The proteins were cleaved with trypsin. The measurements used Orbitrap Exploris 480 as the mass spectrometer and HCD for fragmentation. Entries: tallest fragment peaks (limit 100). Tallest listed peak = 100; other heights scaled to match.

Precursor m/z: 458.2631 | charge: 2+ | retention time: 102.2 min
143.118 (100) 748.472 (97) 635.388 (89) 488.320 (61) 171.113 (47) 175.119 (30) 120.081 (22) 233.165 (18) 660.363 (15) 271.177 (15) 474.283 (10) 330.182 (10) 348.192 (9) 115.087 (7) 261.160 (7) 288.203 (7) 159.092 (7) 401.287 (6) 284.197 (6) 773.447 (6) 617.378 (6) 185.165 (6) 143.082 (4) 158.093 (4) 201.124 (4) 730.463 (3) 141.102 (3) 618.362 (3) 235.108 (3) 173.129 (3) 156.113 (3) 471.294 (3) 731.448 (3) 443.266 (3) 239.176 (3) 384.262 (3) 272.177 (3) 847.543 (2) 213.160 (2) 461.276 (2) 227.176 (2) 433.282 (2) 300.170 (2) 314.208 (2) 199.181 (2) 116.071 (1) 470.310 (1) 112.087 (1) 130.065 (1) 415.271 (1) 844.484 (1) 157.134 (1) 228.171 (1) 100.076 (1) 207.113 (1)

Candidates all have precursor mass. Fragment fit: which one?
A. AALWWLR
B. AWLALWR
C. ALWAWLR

A = AALWWLR.

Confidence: high, 99%
Matched peaks: imm R-17 = 112.09 | a2 = 115.09 | b2 = 143.08 | y1-17 = 158.09 | imm W = 159.09 | y1 = 175.12 | a3 = 228.17 | y2-17 = 271.18 | y2 = 288.20 | y3 = 474.28 | y4 = 660.36 | y5 = 773.45 | y6 = 844.48